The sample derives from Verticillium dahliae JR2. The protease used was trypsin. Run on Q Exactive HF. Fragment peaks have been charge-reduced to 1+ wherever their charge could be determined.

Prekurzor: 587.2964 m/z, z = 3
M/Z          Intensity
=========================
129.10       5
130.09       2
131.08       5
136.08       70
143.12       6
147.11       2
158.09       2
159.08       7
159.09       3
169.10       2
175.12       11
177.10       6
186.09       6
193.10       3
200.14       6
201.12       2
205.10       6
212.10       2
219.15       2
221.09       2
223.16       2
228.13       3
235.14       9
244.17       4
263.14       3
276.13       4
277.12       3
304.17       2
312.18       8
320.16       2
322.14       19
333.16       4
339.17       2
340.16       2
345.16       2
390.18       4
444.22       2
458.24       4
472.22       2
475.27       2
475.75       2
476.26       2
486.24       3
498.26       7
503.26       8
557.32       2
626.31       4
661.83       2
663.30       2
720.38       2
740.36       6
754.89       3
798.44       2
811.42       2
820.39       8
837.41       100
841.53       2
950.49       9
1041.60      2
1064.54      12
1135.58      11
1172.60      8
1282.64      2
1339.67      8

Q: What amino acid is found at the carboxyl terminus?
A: R (arginine).

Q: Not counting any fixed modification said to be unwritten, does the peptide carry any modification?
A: No, nothing to report.

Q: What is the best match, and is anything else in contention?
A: TGYVGFANLPNQWHR
Confidence: 99%

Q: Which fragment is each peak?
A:
mz,ion
131.08,a2
136.08,immonium Y
158.09,y1-17
159.08,b2
159.09,immonium W
175.12,y1
177.10,internal-GF-28
186.09,internal-AN
193.10,internal-GY-28
200.14,internal-NL-28
205.10,internal-GF
212.10,internal-PN
221.09,internal-GY
228.13,internal-NL
235.14,internal-YV-28
263.14,internal-YV
276.13,internal-GFA
304.17,internal-VGF
312.18,y2
320.16,internal-GYV
322.14,b3
333.16,internal-FAN
340.16,internal-PNQ
390.18,internal-GFAN
475.75,y7(2+)
476.26,y7(2+)+i
498.26,y3
626.31,y4
663.30,internal-PNQWH
740.36,y5
820.39,y6-17
837.41,y6
950.49,y7
1064.54,y8
1135.58,y9
1282.64,y10
1339.67,y11

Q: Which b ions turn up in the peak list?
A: b2 and b3.

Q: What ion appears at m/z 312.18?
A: m/z 312.18 is labelled y2, which refers to the last 2 residues (HR), charge 1+.

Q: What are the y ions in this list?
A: y1, y2, y3, y4, y5, y6, y7, y8, y9, y10 and y11.